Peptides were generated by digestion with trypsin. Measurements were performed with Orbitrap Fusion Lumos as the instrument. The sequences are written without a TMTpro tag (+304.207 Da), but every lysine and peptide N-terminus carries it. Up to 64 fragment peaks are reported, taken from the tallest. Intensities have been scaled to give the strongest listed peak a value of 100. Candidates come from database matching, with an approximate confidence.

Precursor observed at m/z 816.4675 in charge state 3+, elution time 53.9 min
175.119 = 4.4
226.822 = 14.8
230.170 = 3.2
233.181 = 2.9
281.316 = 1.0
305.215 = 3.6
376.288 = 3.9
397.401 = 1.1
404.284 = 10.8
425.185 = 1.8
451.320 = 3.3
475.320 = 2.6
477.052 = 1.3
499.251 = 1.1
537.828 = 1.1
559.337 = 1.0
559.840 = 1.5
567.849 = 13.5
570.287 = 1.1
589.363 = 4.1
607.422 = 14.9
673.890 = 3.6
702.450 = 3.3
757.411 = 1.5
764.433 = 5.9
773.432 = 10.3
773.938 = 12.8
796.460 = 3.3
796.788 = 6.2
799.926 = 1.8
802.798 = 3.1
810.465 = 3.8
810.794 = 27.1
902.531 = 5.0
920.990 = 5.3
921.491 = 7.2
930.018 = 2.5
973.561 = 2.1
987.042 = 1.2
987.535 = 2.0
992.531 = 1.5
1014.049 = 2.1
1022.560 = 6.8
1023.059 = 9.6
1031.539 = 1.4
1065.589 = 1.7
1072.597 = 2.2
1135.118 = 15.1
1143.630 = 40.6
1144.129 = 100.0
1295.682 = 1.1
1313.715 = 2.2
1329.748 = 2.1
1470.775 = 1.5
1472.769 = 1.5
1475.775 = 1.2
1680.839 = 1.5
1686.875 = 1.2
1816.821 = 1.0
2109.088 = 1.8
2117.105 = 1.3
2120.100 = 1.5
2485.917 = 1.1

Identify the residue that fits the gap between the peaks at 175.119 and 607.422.
A residue mass of 432.302, that of lysine (K) with a TMTpro tag, matches the observed gap of 432.303.

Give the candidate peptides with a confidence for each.
- VANLAEAQPDREIEKR (confidence 0.99)

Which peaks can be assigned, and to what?
y1 = 175.119 | y2 = 607.422 | y6(2+) = 567.849 | y8(2+) = 673.890 | y10(2+) = 773.432 | y13(2+) = 930.018 | y14(2+) = 987.042 | y15(2+) = 1022.560 | b1 = 404.284 | b2 = 475.320 | b3 = 589.363 | b4 = 702.450 | b6 = 902.531 | b7 = 973.561 | b10 = 1313.715 | b12(2+) = 799.926 | b14(2+) = 920.990 | y6-NH3(2+) = 559.337 | y8-NH3 = 1329.748 | y10-H2O(2+) = 764.433 | y15-NH3(2+) = 1014.049 | b10-H2O = 1295.682 | a1 = 376.288 | p-H2O(3+) = 810.465 | p-NH3(3+) = 810.794 | intact tag = 305.215 | y10(2+) M+1 = 773.938 | b14(2+) M+1 = 921.491 | y14(2+) M+1 = 987.535 | y15(2+) M+1 = 1023.059

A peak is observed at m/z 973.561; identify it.
m/z 973.561 = b7; the first 7 residues (VANLAEA), charge 1+.

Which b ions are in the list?
b1, b2, b3, b4, b6, b7, b10, b12 and b14.

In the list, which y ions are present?
y1, y2, y6, y8, y10, y13, y14 and y15.